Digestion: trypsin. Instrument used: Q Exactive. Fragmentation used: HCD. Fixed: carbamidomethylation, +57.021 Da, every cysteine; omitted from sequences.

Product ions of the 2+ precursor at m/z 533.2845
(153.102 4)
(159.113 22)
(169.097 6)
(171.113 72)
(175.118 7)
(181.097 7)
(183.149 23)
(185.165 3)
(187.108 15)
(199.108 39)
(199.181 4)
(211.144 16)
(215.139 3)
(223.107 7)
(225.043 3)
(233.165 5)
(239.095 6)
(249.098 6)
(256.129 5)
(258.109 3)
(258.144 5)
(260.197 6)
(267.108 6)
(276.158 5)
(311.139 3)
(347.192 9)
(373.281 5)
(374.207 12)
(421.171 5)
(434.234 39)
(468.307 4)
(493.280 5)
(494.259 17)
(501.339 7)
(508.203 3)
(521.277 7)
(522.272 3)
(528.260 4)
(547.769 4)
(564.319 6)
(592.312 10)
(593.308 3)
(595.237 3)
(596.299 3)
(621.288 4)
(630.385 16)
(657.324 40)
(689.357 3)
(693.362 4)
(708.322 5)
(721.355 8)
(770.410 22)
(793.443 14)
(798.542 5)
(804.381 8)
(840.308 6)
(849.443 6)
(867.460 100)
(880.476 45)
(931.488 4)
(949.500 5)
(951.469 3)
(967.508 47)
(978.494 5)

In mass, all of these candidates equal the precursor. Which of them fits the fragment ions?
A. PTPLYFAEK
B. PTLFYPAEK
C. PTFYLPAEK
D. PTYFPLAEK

It's A: PTPLYFAEK.

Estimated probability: 99%
Fragment assignments: 171.11 is a2 | 181.10 is b2-H2O | 183.15 is int PL-CO | 199.11 is b2 | 211.14 is int PL | 258.14 is y2-H2O | 276.16 is y2 | 311.14 is int YF | 347.19 is y3 | 374.21 is int PLY | 434.23 is y7++ | 494.26 is y4 | 521.28 is int PLYF | 592.31 is int PLYFA | 657.32 is y5 | 721.36 is int PLYFAE | 770.41 is y6 | 849.44 is y7-H2O | 867.46 is y7